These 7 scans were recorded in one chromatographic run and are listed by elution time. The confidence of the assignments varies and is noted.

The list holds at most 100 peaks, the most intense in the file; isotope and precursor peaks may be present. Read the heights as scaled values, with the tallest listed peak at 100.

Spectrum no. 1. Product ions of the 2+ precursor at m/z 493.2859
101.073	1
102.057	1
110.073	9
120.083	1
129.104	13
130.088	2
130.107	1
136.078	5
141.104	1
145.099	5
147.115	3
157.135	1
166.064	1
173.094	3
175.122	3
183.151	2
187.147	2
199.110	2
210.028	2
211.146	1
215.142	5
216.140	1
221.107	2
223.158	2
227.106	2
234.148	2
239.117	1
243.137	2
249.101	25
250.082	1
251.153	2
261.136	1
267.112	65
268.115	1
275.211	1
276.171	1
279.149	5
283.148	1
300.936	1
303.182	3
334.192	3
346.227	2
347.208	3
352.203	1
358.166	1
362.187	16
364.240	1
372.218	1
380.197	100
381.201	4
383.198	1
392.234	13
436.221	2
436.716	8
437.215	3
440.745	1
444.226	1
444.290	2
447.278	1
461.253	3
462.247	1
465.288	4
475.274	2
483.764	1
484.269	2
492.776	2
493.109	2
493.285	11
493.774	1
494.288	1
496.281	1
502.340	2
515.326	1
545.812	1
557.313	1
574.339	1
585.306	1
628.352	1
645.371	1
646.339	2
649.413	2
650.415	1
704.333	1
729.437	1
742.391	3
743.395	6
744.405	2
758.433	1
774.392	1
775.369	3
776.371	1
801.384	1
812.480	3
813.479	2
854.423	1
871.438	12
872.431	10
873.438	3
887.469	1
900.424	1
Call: TAYFGGIKK selected as M+1
Posterior probability: 90%
Runners-up: n/a
Monoisotopic mass: 983.5440 Da
Assigned peaks: imm F 120.083, y(1)-H2O+ 129.104, y(1)-NH3+ 130.088, y(1)-H2O+ 13C 130.107, imm Y 136.078, a(2)+ 145.099, y(1)+ 147.115, b(2)+ 173.094, y(2)+ 275.211, precursor-NH3++ 484.269, y(5)+ 502.340, y(6)+ 649.413, y(6)+ 13C 650.415, y(7)+ 812.480, y(7)+ 13C 813.479

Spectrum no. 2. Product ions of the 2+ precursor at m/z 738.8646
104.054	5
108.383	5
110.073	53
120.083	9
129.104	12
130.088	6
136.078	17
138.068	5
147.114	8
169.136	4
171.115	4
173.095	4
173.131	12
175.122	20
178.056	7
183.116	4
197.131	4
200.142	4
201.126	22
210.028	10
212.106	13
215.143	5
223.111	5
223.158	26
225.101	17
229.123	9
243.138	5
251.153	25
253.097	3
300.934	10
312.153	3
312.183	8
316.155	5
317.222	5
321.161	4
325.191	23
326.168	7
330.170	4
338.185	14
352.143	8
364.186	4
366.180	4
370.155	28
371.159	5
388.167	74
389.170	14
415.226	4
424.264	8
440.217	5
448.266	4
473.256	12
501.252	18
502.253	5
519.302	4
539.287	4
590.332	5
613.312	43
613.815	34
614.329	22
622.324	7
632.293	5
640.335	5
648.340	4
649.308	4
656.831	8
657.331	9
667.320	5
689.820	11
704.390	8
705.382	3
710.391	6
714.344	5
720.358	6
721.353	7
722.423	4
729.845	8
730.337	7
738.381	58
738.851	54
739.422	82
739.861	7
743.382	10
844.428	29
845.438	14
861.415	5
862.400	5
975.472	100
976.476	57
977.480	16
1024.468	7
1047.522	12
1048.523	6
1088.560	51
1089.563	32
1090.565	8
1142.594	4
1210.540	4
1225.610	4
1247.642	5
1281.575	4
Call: YSHIMTEYIYR selected as M+1
Posterior probability: 99%
Runners-up: n/a
Monoisotopic mass: 1474.6915 Da
Assigned peaks: imm M 104.054, imm H 110.073, imm Y 136.078, y(1)+ 175.122, a(2)+ 223.111, internal HI-CO 223.158, internal SH 225.101, internal HI 251.153, y(2)-NH3+ 321.161, y(2)+ 338.185, b(3)-H2O+ 370.155, b(3)-H2O+ 13C 371.159, b(3)+ 388.167, b(3)+ 13C 389.170, a(4)+ 473.256, b(4)+ 501.252, b(4)+ 13C 502.253, y(9)++ 613.312, y(9)++ 13C 613.815, y(4)+ 614.329, b(5)+ 632.293, y(10)++ 656.831, y(10)++ 13C 657.331, precursor-NH3++ 729.845, y(5)+ 743.382, y(6)+ 844.428, y(6)+ 13C 845.438, y(7)+ 975.472, y(7)+ 13C 976.476, y(7)+ 13C2 977.480, y(8)+ 1088.560, y(8)+ 13C 1089.563, y(8)+ 13C2 1090.565, y(9)+ 1225.610

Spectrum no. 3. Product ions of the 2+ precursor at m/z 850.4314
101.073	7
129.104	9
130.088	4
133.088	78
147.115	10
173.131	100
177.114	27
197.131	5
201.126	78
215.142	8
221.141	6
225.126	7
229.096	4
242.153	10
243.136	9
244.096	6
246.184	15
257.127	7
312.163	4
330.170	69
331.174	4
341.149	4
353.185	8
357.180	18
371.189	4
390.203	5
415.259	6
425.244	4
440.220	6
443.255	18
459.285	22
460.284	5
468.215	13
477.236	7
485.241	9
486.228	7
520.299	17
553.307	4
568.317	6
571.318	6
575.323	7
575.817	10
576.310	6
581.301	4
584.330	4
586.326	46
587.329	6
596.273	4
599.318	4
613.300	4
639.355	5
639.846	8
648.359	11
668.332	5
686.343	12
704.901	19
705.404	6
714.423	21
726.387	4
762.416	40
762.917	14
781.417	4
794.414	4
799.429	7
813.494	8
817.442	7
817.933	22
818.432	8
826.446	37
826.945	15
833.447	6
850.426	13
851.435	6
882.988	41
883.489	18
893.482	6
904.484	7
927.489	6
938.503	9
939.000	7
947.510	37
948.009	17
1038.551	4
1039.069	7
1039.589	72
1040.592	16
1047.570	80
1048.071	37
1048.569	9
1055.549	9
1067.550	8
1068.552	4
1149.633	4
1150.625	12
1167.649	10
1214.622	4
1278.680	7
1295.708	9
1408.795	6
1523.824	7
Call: GVNNTFYASGIVSN(deam)GAK
Posterior probability: 75%
Runners-up: anything else, probability 25%
Assigned peaks: a(2)+ 129.104, y(1)-NH3+ 130.088, y(1)+ 147.115, y(2)-NH3+ 201.126, y(4)+ 390.203, y(5)+ 477.236, y(6)+ 576.310, y(9)+ 833.447, precursor++ 850.426, y(10)+ 904.484, y(11)+ 1067.550, y(11)+ 13C 1068.552, y(12)+ 1214.622

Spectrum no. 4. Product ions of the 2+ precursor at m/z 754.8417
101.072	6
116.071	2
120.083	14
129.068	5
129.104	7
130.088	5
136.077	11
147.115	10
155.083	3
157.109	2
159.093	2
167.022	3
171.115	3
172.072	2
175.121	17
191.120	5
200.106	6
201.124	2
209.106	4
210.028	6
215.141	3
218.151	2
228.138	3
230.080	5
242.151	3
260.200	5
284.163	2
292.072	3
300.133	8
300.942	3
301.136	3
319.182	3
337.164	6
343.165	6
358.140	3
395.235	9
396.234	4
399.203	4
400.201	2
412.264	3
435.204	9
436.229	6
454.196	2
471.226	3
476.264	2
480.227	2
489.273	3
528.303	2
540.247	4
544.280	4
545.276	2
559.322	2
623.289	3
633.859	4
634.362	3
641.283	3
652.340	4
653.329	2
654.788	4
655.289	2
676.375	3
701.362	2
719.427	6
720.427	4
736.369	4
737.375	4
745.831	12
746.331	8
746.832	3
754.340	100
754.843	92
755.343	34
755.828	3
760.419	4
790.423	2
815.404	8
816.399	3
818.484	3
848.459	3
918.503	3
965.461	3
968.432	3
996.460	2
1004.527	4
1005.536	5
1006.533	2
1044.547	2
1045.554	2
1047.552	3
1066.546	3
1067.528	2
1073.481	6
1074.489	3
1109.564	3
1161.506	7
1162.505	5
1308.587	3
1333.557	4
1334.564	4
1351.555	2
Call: RYDAWFESYDR selected as M+1
Posterior probability: 95%
Runners-up: n/a
Monoisotopic mass: 1506.6528 Da
Assigned peaks: imm F 120.083, imm Y 136.077, y(1)-H2O+ 157.109, imm W 159.093, y(1)+ 175.121, b(3)+ 435.204, y(4)+ 540.247, precursor-NH3++ 745.831, precursor-NH3++ 13C 746.331, precursor-NH3++ 13C2 746.832, precursor++ 754.340, precursor++ 13C 754.843, precursor++ 13C2 755.343, b(7)+ 968.432, y(8)+ 1073.481, y(8)+ 13C 1074.489, b(10)+ 1333.557, b(10)+ 13C 1334.564, y(10)+ 1351.555

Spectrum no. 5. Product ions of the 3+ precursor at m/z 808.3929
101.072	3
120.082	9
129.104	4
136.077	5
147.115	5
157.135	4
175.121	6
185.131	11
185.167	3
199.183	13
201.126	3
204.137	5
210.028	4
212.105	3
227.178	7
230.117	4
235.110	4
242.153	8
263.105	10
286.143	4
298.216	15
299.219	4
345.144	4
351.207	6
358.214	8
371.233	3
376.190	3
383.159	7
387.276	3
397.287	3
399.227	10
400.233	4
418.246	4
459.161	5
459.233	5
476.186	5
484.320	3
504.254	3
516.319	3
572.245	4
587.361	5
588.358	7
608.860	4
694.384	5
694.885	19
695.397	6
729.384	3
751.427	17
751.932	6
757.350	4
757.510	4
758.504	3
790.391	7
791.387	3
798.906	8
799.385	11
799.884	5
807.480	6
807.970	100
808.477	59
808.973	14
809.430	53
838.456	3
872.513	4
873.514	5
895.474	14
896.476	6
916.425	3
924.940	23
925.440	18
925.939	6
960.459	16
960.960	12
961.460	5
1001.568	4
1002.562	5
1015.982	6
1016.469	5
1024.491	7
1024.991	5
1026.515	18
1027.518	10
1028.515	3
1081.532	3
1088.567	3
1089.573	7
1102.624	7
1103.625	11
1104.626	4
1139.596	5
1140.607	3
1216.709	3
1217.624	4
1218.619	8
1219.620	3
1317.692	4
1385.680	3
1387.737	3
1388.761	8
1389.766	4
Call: FDIQAPVSEFNRDEW(ox)NTPNK
Posterior probability: 35%
Runners-up: anything else, probability 65%
Assigned peaks: imm Q 101.072, imm F 120.082, y(1)-H2O+ 129.104, y(1)+ 147.115, a(2)+ 235.110, b(2)+ 263.105, y(3)+ 358.214, b(3)+ 376.190, b(4)+ 504.254, y(15)-NH3++ 916.425, y(15)++ 924.940, y(15)++ 13C 925.440, y(15)++ 13C2 925.939, y(16)++ 960.459, y(16)++ 13C 960.960, y(16)++ 13C2 961.460, y(17)-NH3++ 1015.982, y(17)++ 1024.491, y(17)++ 13C 1024.991

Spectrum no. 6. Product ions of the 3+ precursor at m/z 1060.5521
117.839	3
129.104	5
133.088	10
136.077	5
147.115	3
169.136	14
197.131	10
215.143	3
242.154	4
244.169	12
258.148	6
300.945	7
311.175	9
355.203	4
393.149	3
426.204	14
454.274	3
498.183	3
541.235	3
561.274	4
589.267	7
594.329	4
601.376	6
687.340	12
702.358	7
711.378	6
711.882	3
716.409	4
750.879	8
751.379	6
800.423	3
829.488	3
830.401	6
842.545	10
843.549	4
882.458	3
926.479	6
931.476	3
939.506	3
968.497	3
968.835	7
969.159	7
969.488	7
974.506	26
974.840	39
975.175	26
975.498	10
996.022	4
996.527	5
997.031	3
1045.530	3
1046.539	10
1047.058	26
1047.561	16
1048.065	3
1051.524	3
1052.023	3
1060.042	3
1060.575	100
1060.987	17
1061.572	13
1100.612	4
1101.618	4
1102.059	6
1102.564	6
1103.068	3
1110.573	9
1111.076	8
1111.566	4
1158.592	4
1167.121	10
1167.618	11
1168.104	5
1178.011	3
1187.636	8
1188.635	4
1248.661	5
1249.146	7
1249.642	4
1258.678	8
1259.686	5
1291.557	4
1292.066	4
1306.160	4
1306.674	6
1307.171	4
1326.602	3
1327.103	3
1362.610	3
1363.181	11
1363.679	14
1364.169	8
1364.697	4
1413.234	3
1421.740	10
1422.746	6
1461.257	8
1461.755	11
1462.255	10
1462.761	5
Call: SGIPVNDYLQTNIDNIYASGDVIDKTQPK selected as M+1
Posterior probability: 99%
Runners-up: n/a
Monoisotopic mass: 3177.5830 Da
Assigned peaks: y(1)-H2O+ 129.104, imm Y 136.077, y(1)+ 147.115, y(2)+ 244.169, b(3)+ 258.148, internal PVN 311.175, b(4)+ 355.203, internal NDY 393.149, internal PVND 426.204, b(5)+ 454.274, internal PVNDY 589.267, y(11)++ 594.329, y(5)+ 601.376, y(13)-H2O++ 702.358, y(13)++ 711.378, y(13)++ 13C 711.882, y(6)+ 716.409, y(7)+ 829.488, y(16)++ 882.458, y(26)+++ 974.506, y(26)+++ 13C 974.840, y(26)+++ 13C2 975.175, y(18)++ 996.022, y(18)++ 13C 996.527, y(18)++ 13C2 997.031, y(19)++ 1046.539, y(10)+ 1100.612, y(10)+ 13C 1101.618, y(20)-NH3++ 1102.059, y(20)-NH3++ 13C 1102.564, y(20)-NH3++ 13C2 1103.068, y(20)++ 1110.573, y(20)++ 13C 1111.076, y(21)-NH3++ 1158.592, y(21)++ 1167.121, y(21)++ 13C 1167.618, y(11)+ 1187.636, y(11)+ 13C 1188.635, y(22)++ 1248.661, y(12)+ 1258.678, y(12)+ 13C 1259.686, y(23)++ 1306.160, y(24)++ 1363.181, y(24)++ 13C 1363.679, y(24)++ 13C2 1364.169, y(13)+ 1421.740, y(13)+ 13C 1422.746, y(26)++ 1461.257, y(26)++ 13C 1461.755, y(26)++ 13C2 1462.255, y(26)++ 13C3 1462.761

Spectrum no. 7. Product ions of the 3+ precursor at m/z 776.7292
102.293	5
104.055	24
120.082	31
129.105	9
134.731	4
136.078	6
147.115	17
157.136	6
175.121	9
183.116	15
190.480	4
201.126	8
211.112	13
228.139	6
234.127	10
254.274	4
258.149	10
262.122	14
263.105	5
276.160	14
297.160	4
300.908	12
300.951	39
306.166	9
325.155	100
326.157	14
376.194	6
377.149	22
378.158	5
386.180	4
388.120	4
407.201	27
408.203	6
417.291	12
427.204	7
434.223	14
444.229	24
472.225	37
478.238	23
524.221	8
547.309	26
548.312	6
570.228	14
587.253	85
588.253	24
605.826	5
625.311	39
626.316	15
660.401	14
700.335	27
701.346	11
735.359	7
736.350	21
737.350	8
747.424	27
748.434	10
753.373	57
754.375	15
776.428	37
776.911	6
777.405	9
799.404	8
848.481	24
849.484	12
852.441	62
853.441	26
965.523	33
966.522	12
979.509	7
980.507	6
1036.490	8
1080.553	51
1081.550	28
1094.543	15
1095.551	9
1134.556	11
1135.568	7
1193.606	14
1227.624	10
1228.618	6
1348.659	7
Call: GTMFGYHQLVVDMTSLIQMR selected as M+1
Posterior probability: 90%
Runners-up: n/a
Monoisotopic mass: 2326.1272 Da
Assigned peaks: imm M 104.055, imm F 120.082, imm Y 136.078, y(1)+ 175.121, a(3)+ 262.122, y(2)+ 306.166, y(3)+ 434.223, y(4)+ 547.309, y(4)+ 13C 548.312, y(5)+ 660.401, y(6)+ 747.424, y(6)+ 13C 748.434, y(7)+ 848.481, y(7)+ 13C 849.484, y(8)+ 979.509, y(8)+ 13C 980.507, y(9)+ 1094.543, y(9)+ 13C 1095.551, b(10)+ 1134.556, b(10)+ 13C 1135.568, y(10)+ 1193.606, b(12)+ 1348.659

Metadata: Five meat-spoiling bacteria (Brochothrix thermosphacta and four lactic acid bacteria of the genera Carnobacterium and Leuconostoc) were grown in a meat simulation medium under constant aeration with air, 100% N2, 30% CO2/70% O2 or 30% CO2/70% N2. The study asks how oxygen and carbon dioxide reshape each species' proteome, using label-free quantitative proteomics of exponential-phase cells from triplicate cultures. Sample details: material: bacterial cells; medium: meat simulation medium; time: exponential growth phase. Peptides were produced with trypsin as the protease. Which instrument and fragmentation? Q Exactive HF-X and HCD.